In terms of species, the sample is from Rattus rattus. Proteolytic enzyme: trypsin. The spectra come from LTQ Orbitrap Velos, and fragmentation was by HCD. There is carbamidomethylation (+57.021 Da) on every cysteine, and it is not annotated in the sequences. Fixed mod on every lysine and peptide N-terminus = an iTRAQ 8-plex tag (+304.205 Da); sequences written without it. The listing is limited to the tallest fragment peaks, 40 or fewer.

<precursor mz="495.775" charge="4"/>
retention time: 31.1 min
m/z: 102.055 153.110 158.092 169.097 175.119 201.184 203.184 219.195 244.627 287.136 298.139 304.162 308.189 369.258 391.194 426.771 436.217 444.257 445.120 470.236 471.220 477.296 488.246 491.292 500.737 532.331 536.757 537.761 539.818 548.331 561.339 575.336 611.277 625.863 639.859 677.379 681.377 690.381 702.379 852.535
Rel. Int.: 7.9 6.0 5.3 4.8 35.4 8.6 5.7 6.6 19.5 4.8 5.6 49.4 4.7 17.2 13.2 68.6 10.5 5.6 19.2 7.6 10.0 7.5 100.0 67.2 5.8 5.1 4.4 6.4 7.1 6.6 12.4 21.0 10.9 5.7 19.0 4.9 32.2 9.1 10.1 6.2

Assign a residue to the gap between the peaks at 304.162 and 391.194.
Gap: 87.032 | Match: serine (S) | Residue mass: 87.032

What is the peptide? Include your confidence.
1) KDEPAETLPSER	0.99

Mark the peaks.
y1	175.119
y2	304.162
y3	391.194
y4	488.246
y4++	244.627
y6	702.379
b1++	369.258
b2	852.535
b2++	426.771
b3++	491.292
b4++	539.818
b5++	575.336
b6++	639.859
b7++	690.381
y1-NH3	158.092
y2-NH3	287.136
y4-H2O	470.236
y4-NH3	471.220
b7-H2O++	681.377
int PA	169.097
int EPA	298.139
imm E	102.055

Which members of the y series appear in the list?
y1, y2, y3, y4 and y6.

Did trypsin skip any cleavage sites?
1, after K1.